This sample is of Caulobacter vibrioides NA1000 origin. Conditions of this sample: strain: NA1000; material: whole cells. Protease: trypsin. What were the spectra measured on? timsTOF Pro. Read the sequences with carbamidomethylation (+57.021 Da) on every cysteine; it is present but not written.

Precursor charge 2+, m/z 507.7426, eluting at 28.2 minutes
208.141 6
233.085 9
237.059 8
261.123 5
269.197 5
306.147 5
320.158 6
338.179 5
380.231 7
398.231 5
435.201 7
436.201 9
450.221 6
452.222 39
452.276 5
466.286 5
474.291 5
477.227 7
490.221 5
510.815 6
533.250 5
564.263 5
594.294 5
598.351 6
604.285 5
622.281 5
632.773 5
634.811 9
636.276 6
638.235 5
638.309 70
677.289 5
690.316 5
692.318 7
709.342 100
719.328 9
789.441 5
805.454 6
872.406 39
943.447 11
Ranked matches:
1) AAYAWNYR | high, 99%
Chemical formula: C48H63N13O12 | Mass error: -1.2 ppm | Residues the ladder does not order: Y7-R8
What each peak is:
y2	338.179
y3	452.222
y4	638.309
y5	709.342
y6	872.406
y7	943.447
b3	306.147
y3-NH3	435.201
y5-NH3	692.318